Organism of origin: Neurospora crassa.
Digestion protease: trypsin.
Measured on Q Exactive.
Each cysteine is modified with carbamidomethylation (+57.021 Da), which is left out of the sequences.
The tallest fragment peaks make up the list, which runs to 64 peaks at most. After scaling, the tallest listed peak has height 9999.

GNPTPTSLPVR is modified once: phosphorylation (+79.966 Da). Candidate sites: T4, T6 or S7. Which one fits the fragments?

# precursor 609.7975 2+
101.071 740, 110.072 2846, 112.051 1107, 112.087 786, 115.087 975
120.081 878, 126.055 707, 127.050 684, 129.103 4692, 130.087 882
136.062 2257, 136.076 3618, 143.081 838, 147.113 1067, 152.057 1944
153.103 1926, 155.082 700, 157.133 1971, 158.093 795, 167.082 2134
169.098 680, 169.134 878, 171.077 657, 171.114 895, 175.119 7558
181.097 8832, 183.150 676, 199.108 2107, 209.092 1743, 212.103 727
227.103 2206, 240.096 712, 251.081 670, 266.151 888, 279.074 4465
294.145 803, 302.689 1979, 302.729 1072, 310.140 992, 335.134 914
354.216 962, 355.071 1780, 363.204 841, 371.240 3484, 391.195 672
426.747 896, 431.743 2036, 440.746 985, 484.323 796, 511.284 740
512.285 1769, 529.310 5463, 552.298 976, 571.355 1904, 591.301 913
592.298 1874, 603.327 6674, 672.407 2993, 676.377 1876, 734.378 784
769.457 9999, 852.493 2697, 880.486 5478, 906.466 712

T4 accounts for y6 at 672.407 and y7 at 769.457, which T6 cannot do. Putting the modification on T4 matches y5 at 571.355, y6 at 672.407 and y7 at 769.457; putting it on S7 does not. The residue carrying it is T4: GNPT[Phospho]PTSLPVR.

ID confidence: 0.99
Annotated peaks:
  112.087 imm R-NH3
  158.093 y1-NH3
  175.119 y1
  354.216 y3-NH3
  371.240 y3
  426.747 y8-H3PO4 2+
  484.323 y4
  571.355 y5
  672.407 y6
  769.457 y7
  852.493 y8-H3PO4